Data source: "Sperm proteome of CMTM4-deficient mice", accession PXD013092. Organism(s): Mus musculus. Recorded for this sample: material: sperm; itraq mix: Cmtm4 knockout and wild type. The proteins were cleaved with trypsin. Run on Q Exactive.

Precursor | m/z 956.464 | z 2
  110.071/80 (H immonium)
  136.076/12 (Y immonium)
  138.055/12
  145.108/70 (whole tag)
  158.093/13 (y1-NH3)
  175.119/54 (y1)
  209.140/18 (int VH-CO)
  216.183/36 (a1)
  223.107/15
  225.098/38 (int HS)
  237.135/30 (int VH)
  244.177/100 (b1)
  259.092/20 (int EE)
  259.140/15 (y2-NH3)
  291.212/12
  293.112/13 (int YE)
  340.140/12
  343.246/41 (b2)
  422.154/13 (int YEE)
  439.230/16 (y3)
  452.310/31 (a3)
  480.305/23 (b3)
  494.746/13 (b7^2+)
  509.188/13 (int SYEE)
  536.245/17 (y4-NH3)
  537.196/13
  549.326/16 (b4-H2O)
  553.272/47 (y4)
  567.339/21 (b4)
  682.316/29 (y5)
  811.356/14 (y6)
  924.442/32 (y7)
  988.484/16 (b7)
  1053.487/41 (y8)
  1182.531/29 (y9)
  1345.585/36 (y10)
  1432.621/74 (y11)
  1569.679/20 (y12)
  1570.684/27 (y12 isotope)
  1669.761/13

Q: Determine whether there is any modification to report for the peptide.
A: Yes. Modification entry: an iTRAQ 4-plex tag on the N-terminus.

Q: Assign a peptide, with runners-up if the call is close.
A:
#1 [iTRAQ4plex]-VVHSYEELEENYTR (prob. 0.99)

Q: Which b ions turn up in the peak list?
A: b1, b2, b3, b4 and b7.

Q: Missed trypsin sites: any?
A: Missed cleavages: none.

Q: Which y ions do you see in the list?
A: y1, y3, y4, y5, y6, y7, y8, y9, y10, y11 and y12.